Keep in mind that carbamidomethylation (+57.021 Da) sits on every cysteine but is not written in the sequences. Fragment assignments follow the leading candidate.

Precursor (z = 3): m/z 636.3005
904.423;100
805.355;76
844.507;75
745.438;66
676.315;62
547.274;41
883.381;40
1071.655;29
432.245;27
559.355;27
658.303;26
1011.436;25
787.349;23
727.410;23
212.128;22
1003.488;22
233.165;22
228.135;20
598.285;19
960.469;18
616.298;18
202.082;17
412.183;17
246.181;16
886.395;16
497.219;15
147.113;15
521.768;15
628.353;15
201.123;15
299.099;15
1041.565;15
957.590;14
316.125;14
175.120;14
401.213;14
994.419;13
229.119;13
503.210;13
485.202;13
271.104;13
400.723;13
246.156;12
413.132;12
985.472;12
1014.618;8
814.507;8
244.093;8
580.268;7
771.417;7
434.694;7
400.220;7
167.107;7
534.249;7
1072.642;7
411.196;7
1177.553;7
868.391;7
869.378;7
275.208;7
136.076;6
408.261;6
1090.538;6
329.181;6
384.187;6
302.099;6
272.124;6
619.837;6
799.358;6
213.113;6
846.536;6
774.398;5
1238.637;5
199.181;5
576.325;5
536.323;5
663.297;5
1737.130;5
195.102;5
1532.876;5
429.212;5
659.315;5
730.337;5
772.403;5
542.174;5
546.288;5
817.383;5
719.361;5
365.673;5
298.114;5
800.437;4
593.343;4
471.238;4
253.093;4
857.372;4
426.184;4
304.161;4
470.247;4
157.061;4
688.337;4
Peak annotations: 147.113 y1, 246.181 y2, 432.245 y4, 547.274 y5, 676.315 y6, 805.355 y7, 904.423 y8, 1090.538 y10, 1177.553 y11, 503.210 b5, 616.298 b6, 730.337 b7, 817.383 b8, 1003.488 b10, 658.303 y6-H2O, 787.349 y7-H2O, 580.268 y11-H2O^2, 485.202 b5-H2O, 598.285 b6-H2O, 799.358 b8-H2O, 886.395 b9-H2O, 985.472 b10-H2O, 302.099 internal EN(deam)G, 329.181 internal TIN
Assignment: ASQDTINSSVVEEN(deam)GEVK
Assignment confidence: almost certain, 99%
Modifications: deamidation on N14; Molecular formula: C77H127N21O35; Error: -0.4 ppm; Backbone bonds with an ion: 11 of 17; Neutral mass: 1905.880 Da; Order not fixed by the main ion series: A1-T5, S9-V10, G15-E16

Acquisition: The sample was taken from Homo sapiens. Sample details: strain: U2OS; treatment: hydroxyurea; time: 24 h; extract: His10-SUMO-2 conjugate purification (denaturing). The protease here was trypsin. Peptide fragmentation: HCD.